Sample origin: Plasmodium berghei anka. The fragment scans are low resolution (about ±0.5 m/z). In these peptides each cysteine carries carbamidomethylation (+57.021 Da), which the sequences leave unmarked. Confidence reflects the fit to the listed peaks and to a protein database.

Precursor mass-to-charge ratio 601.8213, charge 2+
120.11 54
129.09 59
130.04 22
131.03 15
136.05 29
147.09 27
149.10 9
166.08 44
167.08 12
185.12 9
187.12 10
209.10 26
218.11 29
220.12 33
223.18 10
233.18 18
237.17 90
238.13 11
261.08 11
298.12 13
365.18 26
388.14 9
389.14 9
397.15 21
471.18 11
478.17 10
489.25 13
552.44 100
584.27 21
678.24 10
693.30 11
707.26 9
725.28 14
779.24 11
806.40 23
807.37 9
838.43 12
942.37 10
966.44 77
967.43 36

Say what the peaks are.
m/z 147.09: y1
m/z 218.11: y2
m/z 365.18: y3
m/z 478.17: y4
m/z 693.30: y6
m/z 806.40: y7
m/z 966.44: y8
m/z 552.44: y9(2+)
m/z 237.17: b2
m/z 397.15: b3
m/z 725.28: b6
m/z 838.43: b7
m/z 129.09: y1-H2O
m/z 707.26: b6-H2O
m/z 209.10: a2
m/z 120.11: Imm-F
m/z 807.37: y7 M+1
m/z 967.43: y8 M+1

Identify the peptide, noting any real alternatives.
VHCLNTLFAK
Confidence: 0.99